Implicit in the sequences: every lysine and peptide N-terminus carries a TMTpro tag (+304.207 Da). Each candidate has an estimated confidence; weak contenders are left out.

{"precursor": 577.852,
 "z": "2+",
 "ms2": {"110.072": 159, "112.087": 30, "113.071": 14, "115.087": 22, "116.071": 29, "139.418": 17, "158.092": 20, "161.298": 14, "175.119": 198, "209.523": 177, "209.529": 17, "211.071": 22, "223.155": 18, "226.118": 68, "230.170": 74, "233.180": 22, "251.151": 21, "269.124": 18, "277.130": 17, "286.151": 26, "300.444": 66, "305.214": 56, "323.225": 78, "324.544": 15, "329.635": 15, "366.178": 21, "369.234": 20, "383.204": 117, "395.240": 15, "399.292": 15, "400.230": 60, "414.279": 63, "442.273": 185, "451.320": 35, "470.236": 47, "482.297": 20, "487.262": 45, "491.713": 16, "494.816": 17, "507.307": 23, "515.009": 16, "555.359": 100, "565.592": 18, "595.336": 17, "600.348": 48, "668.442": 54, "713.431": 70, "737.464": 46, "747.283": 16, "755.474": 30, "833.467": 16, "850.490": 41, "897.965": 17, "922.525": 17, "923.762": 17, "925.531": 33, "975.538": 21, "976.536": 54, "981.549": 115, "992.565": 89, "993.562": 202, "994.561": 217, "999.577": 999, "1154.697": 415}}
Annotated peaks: 110.072 imm H | 112.087 imm R-NH3 | 158.092 y1-NH3 | 175.119 y1 | 286.151 y2-NH3 | 305.214 whole tag | 369.234 b4-H2O²⁺ | 383.204 y3-NH3 | 400.230 y3 | 414.279 a1 | 442.273 b1 | 470.236 y4-NH3 | 487.262 y4 | 555.359 b2 | 600.348 y5 | 668.442 b3 | 713.431 y6 | 737.464 b4-H2O | 755.474 b4 | 1154.697 prec
Likeliest peptide: HLLSPQR
Estimated probability: 98%
Runners-up: none in contention
PTMs: only the fixed ones
Calculated monoisotopic mass: 1153.6892 Da
Explained intensity: 39%
Bond coverage: 5 of 6
Taxon: Homo sapiens
Observed mass: 1153.689 Da

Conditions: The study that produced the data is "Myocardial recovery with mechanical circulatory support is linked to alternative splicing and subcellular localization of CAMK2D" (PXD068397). Origin (species): Homo sapiens. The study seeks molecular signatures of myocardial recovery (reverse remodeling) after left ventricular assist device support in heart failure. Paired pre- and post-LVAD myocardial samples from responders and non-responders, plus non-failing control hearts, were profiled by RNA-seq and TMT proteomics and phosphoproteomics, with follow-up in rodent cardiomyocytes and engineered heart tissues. Heart tissue reduced/alkylated (TCEP, chloroacetamide), SP3 Lys-C/trypsin digestion, TiO2 then Fe-NTA phosphopeptide enrichment, TMTpro labelling, high-pH reversed-phase fractionation into 12 fractions, nanoLC C18 on Q Exactive HF-X, DDA top15 HCD. Proteins were proteolysed with trypsin. The mass spectrometer used for acquisition was Q Exactive HF-X. Where isotope peaks gave a fragment's charge, it was converted to its singly charged m/z.